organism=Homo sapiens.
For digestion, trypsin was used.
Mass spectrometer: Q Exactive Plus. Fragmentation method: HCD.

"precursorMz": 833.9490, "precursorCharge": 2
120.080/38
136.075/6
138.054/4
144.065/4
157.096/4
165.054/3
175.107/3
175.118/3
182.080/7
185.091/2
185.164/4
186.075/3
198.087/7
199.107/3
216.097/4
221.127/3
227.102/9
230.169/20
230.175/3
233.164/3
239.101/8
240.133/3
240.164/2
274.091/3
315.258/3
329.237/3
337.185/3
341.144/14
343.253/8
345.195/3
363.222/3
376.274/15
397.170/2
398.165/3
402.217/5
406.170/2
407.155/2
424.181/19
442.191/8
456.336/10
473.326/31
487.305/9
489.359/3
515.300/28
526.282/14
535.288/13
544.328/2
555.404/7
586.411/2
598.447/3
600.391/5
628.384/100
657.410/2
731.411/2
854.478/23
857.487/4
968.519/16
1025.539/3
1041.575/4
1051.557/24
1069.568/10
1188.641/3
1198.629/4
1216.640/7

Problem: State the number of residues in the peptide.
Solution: 13 residues long.

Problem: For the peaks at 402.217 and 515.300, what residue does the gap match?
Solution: A residue mass of 113.084, that of leucine or isoleucine (L/I), matches the observed gap of 113.083.

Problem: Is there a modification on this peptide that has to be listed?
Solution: Yes. Mods: a TMT 6/10/11-plex tag on the N-terminus.

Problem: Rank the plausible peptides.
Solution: [TMT6plex]-DGLLPENTFIVGY
Chance of being right: 99%

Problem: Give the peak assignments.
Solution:
- 120.080: immonium F
- 136.075: immonium Y
- 157.096: internal VG
- 182.080: y1+
- 198.087: internal NT-H2O
- 199.107: internal PE-CO
- 216.097: internal NT
- 227.102: internal PE
- 230.169: intact tag
- 239.101: y2+
- 341.144: internal PEN
- 345.195: b1+
- 402.217: b2+
- 442.191: internal PENT
- 487.305: a3+
- 515.300: b3+
- 600.391: a4+
- 628.384: b4+
- 854.478: b6+
- 968.519: b7+
- 1041.575: a8+
- 1051.557: b8-H2O+
- 1069.568: b8+
- 1188.641: a9+
- 1198.629: b9-H2O+
- 1216.640: b9+